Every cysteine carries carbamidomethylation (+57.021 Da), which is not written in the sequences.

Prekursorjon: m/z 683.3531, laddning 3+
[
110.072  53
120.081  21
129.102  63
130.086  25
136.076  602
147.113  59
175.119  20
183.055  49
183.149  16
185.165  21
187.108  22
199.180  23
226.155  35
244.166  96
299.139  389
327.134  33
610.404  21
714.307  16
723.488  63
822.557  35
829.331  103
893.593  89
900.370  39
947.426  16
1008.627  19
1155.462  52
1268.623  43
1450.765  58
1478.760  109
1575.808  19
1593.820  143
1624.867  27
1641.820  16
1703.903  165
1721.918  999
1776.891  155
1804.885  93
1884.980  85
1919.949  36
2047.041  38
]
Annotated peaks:
1721.918 → y15
136.076 → Y immonium
299.139 → a2
1703.903 → y15-H2O
1776.891 → a15
244.166 → y2
1804.885 → b15
893.593 → y8
1884.980 → y16
129.102 → y1-H2O
723.488 → y6
147.113 → y1
1155.462 → b9
822.557 → y7
226.155 → y2-H2O
327.134 → b2
1624.867 → y14
130.086 → y1-NH3
610.404 → y5
1008.627 → y9
714.307 → int PSRDEE
ID: YYPSRDEEDAVIRPLPK
Conf.: 99%
Also possible: none in contention
Intensity explained: 79%
Residues the ladder does not order: S4-E8, R13-L15

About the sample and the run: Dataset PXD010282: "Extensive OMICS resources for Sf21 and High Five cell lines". Organisms in this study: Spodoptera frugiperda and Trichoplusia ni. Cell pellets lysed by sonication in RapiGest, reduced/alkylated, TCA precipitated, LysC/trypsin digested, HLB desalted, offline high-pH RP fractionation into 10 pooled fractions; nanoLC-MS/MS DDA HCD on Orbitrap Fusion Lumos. Sample conditions: strain: Sf21; material: cells; extract: tryptic peptides, high pH reversed-phase prefractionated; method: MaxQuant Andromeda peak list, HCD FTMS. Proteins were subjected to digestion with trypsin. Processing: isotope clusters collapsed and converted to charge 1; other peaks left as measured.